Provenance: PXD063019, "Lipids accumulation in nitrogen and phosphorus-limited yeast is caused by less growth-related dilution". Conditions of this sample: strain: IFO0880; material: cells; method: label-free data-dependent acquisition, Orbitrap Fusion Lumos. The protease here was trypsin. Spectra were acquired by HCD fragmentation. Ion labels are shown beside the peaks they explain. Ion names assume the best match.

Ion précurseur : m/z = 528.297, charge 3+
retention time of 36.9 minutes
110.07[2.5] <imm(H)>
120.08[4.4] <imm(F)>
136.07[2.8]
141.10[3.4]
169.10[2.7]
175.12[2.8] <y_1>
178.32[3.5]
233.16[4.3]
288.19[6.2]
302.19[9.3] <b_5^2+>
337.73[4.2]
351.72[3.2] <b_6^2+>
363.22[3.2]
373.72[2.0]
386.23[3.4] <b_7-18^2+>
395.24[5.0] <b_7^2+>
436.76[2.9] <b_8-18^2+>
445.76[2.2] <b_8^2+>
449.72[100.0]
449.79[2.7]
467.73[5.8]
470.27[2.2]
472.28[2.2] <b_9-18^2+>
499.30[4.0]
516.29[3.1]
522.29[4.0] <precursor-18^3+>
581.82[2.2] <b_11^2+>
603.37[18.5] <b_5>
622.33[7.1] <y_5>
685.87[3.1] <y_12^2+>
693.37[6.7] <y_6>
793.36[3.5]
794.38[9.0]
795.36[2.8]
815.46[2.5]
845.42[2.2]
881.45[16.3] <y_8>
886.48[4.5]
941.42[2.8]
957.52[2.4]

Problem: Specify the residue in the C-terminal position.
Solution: Arginine, R.

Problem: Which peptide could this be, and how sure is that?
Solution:
- LVRPHVSTANSFVR (high)